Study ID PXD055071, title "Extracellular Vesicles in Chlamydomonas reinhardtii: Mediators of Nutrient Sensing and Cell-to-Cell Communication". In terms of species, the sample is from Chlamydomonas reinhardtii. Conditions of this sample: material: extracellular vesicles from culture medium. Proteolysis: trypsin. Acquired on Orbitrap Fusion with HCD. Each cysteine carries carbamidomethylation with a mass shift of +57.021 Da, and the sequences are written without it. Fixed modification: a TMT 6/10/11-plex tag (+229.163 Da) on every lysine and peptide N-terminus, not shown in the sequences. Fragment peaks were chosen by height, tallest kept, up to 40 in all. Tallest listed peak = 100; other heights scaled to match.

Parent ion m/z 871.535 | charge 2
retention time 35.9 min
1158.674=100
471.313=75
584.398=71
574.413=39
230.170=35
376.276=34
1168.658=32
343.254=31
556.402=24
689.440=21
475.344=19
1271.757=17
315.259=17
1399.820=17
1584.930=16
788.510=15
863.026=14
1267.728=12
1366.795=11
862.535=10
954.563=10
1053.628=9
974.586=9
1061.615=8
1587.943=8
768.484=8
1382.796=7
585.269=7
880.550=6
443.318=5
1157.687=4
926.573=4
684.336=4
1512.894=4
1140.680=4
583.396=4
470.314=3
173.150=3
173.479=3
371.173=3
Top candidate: IQLPSWVDVVK - secure, 99%
Mods: only the fixed ones
Chemical formula: C77[13C]8H138N16[15N]2O20
Calculated mass: 1741.0544 Da
Backbone bonds with an ion: 10 of 10
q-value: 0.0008
Source protein: Small ribosomal subunit protein eS19 (CHLRE_02g106600v5, A8I403)
Residues: 31-41
Organism: Chlamydomonas reinhardtii
Neutral mass: 1741.055 Da
Ions assigned:
- whole tag, 230.170
- a1, 315.259
- b1, 343.254
- int PSW, 371.173
- y1, 376.276
- a2, 443.318
- b2, 471.313
- y2, 475.344
- a3, 556.402
- y3, 574.413
- b3, 584.398
- int PSWVD, 585.269
- int PSWVDV, 684.336
- y4, 689.440
- b5, 768.484
- y5, 788.510
- precursor-H2O^2, 862.535
- precursor-NH3^2, 863.026
- a6, 926.573
- b6, 954.563
- y6, 974.586
- b7, 1053.628
- y7, 1061.615
- y8, 1158.674
- b8, 1168.658
- b9, 1267.728
- y9, 1271.757
- b10, 1366.795
- y10-NH3, 1382.796
- y10, 1399.820